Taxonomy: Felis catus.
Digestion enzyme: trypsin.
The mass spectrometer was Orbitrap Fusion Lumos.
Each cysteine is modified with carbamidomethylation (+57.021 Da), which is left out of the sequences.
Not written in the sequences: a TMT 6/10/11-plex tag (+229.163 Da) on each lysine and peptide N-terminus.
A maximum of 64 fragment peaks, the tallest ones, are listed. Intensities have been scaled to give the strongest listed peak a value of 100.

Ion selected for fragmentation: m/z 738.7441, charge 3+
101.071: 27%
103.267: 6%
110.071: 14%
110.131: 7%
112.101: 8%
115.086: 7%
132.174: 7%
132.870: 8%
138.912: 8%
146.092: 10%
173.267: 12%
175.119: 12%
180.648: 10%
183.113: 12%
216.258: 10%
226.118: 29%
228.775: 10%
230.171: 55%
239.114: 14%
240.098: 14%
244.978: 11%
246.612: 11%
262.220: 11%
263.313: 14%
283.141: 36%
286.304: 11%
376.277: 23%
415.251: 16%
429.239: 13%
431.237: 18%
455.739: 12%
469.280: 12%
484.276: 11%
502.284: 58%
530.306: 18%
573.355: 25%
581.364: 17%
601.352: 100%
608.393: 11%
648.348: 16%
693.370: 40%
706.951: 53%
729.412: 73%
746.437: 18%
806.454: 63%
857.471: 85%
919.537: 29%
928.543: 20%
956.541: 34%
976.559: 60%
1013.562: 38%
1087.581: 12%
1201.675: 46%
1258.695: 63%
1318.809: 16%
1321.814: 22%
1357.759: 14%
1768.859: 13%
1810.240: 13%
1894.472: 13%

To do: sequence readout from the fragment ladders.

Since the precursor at m/z 738.7441 has charge 3+, its neutral mass is 2213.210 Da.

y ladder (C-terminus first), start = water + proton (19.018):
y1 175.119: +156.101 = R
y3 431.237: +256.118 = perhaps Q + Q
y4 530.306: +99.069 = V
y5 693.370: +163.064 = Y
y6 806.454: +113.084 = L/I
y7 919.537: +113.083 = L/I
y8 976.559: +57.022 = G
y10 1201.675: +225.116 = possibly P + Q (order not shown)
y11 1258.695: +57.020 = G
y12 1357.759: +99.064 = V
Between the last y ion and the whole peptide (MH+): 856.46 = a gap that this step does not resolve

Start at 1.007 (a proton) and follow the b series from the N-terminus:
b2 415.251: +414.244 = possibly A + N, or G + Q, after taking off the terminal +229.16 (order not shown)
b3 502.284: +87.033 = S
b4 601.352: +99.068 = V
b5 729.412: +128.060 = Q
b6 857.471: +128.059 = Q
b7 956.541: +99.070 = V
b8 1013.562: +57.021 = G

Result: <gap 414.244>SVQQVG<gap 225.116>GLLYV<gap 256.118>R, incomplete where a mass is shown. Each L may be isoleucine.

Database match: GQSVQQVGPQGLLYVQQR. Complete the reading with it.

414.244: [+229.1629]-GQ, 414.243 by calculation
225.116: PQ, 225.111 by calculation
256.118: QQ, 256.117 by calculation
Calculated mass 2213.212 Da; observed 2213.210 Da.

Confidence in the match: 99%
Assigned peaks:
601.35  b4
857.47  b6
729.41  b5
1258.70  y11
806.45  y6
976.56  y8
502.28  b3
230.17  whole tag
1201.68  y10
693.37  y5
1013.56  b8
283.14  GPQ internal
956.54  b7
919.54  y7
226.12  PQ internal
101.07  imm Q
573.36  a4
928.54  a7
530.31  y4
431.24  y3
415.25  b2
1357.76  y12
175.12  y1
484.28  b3-H2O